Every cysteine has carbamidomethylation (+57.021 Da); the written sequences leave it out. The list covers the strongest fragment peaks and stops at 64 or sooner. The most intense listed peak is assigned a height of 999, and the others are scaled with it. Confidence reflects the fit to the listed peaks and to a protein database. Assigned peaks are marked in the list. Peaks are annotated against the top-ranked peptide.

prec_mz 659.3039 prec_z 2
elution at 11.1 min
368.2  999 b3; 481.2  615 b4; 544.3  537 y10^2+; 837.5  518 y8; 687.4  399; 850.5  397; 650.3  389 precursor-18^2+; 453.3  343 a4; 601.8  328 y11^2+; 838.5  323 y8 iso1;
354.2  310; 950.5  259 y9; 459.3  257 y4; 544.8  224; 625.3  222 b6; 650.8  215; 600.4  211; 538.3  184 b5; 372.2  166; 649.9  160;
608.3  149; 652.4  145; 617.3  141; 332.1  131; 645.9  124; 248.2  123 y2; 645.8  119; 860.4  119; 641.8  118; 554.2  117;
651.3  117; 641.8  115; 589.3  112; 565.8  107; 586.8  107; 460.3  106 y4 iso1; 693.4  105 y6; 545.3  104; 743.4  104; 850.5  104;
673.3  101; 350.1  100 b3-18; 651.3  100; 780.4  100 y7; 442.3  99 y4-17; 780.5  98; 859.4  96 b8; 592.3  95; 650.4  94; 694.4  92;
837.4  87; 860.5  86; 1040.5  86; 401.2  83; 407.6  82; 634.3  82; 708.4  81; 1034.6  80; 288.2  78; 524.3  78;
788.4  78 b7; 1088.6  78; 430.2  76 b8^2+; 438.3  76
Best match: DDHLGSYAPNTK
Match confidence: 0.99
Elemental formula: C56H84N16O21 | Monoisotopic mass: 1316.5997 Da | Share of listed intensity explained: 51% | Bond coverage: 9 of 11 | Specificity: one end was not made by the enzyme

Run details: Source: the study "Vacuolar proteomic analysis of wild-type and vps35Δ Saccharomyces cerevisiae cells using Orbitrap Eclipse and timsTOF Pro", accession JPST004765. Biological source: Saccharomyces cerevisiae. Sample conditions: strain: BY4741; material: isolated vacuoles; genotype: wild type; time: stationary phase. Digestion enzyme: trypsin. The fragment scans are low resolution (about ±0.5 m/z).